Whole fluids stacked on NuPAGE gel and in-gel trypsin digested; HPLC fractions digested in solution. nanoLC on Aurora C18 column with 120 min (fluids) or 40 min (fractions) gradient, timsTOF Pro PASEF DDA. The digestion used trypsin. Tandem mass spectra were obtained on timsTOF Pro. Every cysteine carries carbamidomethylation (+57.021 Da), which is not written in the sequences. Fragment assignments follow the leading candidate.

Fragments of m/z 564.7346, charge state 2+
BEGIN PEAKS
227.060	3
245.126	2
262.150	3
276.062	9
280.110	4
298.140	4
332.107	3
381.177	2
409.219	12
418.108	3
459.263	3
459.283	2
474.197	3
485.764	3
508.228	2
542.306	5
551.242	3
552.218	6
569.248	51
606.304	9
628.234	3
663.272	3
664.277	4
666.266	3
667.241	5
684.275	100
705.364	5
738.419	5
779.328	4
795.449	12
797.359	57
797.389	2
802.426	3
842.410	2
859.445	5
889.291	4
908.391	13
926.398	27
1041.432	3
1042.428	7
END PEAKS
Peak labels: y2-17 at 245.126, y2 at 262.150, int(DC) at 276.062, b3 at 332.107, y3 at 409.219, y4-18 at 551.242, y4-17 at 552.218, y4 at 569.248, y5-18 at 666.266, y5 at 684.275, y6 at 797.359, y7-18 at 908.391, y7 at 926.398, y8 at 1041.432
Matches:
#1 SDELDCFSR	near certain
Modifications: only the fixed ones; Explained intensity: 73%; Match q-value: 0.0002